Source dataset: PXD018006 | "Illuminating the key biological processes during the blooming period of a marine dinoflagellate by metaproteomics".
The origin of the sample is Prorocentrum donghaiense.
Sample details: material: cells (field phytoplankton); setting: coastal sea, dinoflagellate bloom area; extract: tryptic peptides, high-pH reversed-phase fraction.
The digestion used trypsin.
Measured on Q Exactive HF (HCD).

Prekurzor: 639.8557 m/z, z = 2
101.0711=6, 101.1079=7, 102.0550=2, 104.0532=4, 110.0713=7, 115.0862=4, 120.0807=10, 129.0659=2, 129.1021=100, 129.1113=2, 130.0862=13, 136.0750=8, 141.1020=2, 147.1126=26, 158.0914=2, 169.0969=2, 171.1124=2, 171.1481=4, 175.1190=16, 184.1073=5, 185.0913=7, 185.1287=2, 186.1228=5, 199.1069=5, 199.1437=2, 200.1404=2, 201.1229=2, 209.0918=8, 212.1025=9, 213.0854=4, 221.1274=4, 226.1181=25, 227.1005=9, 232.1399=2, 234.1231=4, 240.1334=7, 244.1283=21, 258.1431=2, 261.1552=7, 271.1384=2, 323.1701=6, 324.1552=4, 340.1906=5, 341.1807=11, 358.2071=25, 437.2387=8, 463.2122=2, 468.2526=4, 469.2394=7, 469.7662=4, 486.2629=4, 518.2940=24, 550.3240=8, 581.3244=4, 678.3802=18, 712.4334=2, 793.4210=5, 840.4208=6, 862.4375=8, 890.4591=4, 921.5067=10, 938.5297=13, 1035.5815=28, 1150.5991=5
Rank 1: KDPPELIQPNK
Conf.: high
Mods: none; Chemical formula: C57H95N15O18; Calculated mass: 1277.6980 Da; Share of listed intensity explained: 75%; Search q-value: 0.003; Measured neutral mass: 1277.697 Da; Stretches of unproven order: P4-E5
Fragment matches:
101.07 → immonium Q
101.11 → a1
102.06 → immonium E
129.10 → y1-18
130.09 → y1-17
147.11 → y1
184.11 → int PN-28
185.09 → int DP-28
212.10 → int PN
213.09 → int DP
226.12 → b2-18
227.10 → b2-17
244.13 → b2
261.16 → y2
323.17 → b3-18
324.16 → b3-17
341.18 → b3
358.21 → y3
437.24 → int PPEL
468.25 → y4-18
469.24 → y4-17
469.77 → y8^2
486.26 → y4
518.29 → y9^2
550.32 → int PPELI
581.32 → int PELIQ
678.38 → int PPELIQ
712.43 → y6
921.51 → b8
938.53 → y8
1035.58 → y9
1150.60 → y10